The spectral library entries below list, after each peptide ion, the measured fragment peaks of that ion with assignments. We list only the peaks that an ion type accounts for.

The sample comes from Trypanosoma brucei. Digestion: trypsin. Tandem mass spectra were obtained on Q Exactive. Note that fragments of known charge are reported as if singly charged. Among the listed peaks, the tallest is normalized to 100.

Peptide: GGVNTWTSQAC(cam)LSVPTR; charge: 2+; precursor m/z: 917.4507
(101.072,6%) "Imm-Q", (159.092,51%) "Imm-W", (169.097,27%) "int(SV-H2O)", (175.119,71%) "y1", (186.124,8%) "a3",
(187.108,21%) "int(SV)", (201.124,10%) "int(LS)", (214.118,30%) "b3", (216.098,28%) "int(NT)", (300.192,16%) "int(LSV)",
(373.220,100%) "y3", (472.289,20%) "y4", (559.321,62%) "y5", (598.261,6%) "b6-NH3", (832.421,24%) "y7",
(903.469,43%) "y8", (1118.562,52%) "y10", (1219.613,84%) "y11"
Confidence: near certain

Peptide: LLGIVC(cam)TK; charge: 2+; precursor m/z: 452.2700
(129.103,11%) "y1-H2O", (130.086,5%) "y1-NH3", (133.043,2%) "Imm-C(cam)", (143.118,10%) "int(LG-CO)", (147.113,9%) "y1",
(171.113,7%) "int(LG)", (185.165,5%) "int(IV-CO)", (199.181,72%) "a2", (213.160,4%) "int(IV)", (227.176,16%) "b2",
(230.150,2%) "y2-H2O", (248.161,11%) "y2", (260.107,3%) "int(VC(cam))", (262.087,2%) "int(C(cam)T)", (270.181,7%) "int(GIV)",
(284.197,8%) "b3", (390.179,2%) "y3-H2O", (391.168,2%) "y3-NH3", (408.191,31%) "y3", (430.211,1%) "int(GIVC(cam))",
(507.260,28%) "y4", (620.347,6%) "y5", (677.366,100%) "y6", (790.450,20%) "y7"
Confidence: near certain

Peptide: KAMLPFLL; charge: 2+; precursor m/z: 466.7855
(104.053,4%) "Imm-M", (120.081,35%) "Imm-F", (132.102,59%) "y1", (183.113,2%) "b2-NH3", (203.086,2%) "int(AM)",
(217.134,15%) "int(PF-CO)", (233.165,2%) "int(FL-CO)", (245.129,30%) "int(PF)", (245.186,21%) "y2", (261.161,3%) "int(FL)",
(313.168,3%) "b3-H2O", (316.168,3%) "int(AML)", (331.180,4%) "b3", (358.213,21%) "int(LPF)", (416.270,7%) "a4",
(426.255,3%) "b4-H2O", (427.238,3%) "b4-NH3", (444.265,59%) "b4", (541.319,23%) "b5", (660.391,31%) "a6",
(688.386,100%) "b6", (773.473,11%) "a7", (801.470,24%) "b7"
Confidence: near certain